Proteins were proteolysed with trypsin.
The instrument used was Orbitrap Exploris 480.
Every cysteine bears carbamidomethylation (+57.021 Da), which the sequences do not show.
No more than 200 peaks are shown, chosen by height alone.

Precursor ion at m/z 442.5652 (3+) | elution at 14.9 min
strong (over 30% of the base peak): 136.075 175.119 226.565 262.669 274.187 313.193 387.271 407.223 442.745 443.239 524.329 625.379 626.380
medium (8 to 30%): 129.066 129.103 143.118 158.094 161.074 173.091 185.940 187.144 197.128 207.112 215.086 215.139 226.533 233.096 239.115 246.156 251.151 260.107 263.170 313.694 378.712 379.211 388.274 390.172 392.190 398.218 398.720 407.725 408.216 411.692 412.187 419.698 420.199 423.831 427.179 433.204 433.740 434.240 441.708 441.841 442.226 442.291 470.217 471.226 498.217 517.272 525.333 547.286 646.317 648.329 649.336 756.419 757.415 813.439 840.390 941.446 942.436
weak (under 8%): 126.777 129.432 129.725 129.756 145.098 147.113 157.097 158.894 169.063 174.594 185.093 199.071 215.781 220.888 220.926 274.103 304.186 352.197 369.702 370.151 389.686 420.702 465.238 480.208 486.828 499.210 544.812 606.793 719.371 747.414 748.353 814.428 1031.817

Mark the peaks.
y1: 175.119
y9: 941.446
y6: 646.317
y9^2: 471.226
y8-18^2: 411.692
a2: 187.144
y2: 246.156
y5: 517.272
y7^2: 392.190
y8: 840.390
y8-17^2: 412.187
b2-18: 197.128
y1-17: 158.094
b2: 215.139

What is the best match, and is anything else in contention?
ITAVTGHEAAEAR (0.99)
Likely also present: AGMTHIVR, charge 2, m/z 442.74; its peaks: b2 129.066, b3 260.107, y2 274.187, y3 387.271, y4 524.329, y5 625.379, y6 756.419, y7 813.439